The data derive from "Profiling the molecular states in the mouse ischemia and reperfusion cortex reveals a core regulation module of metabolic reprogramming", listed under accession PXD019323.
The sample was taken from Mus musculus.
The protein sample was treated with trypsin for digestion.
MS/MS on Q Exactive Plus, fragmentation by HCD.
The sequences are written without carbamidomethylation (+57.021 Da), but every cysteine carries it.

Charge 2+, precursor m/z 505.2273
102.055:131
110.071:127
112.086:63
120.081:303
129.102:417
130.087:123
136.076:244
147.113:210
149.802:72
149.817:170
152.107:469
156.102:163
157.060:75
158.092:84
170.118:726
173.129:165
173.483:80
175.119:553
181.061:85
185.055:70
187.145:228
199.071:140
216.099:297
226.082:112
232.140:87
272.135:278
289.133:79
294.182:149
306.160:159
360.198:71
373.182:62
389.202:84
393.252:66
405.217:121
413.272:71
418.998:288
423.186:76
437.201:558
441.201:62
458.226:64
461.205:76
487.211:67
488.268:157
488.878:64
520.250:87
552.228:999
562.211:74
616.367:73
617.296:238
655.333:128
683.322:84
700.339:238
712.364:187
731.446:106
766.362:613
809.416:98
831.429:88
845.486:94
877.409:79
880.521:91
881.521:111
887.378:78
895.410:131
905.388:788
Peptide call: NEK[hydroxyisobutyryl]DMMR (0.90)
Modified residues: hydroxyisobutyrylation on K3; Chemical formula: C39H68N12O15S2; Theoretical neutral mass: 1008.4369 Da; Error: +3.2 ppm; Share of listed intensity explained: 33%; Bond coverage: 6 of 6; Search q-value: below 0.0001; Observed mass: 1008.440 Da
Peaks accounted for: {"Imm-E": 102.055, "Imm-R-17": 112.086, "y1-17": 158.092, "y1": 175.119, "a2": 216.099, "b2-18": 226.082, "y2-17": 289.133, "y2": 306.160, "y3": 437.201, "b3-17": 441.201, "b3": 458.226, "int(K[hydroxyisobutyryl]DM)": 461.205, "y4": 552.228, "y5": 766.362, "y6": 895.410}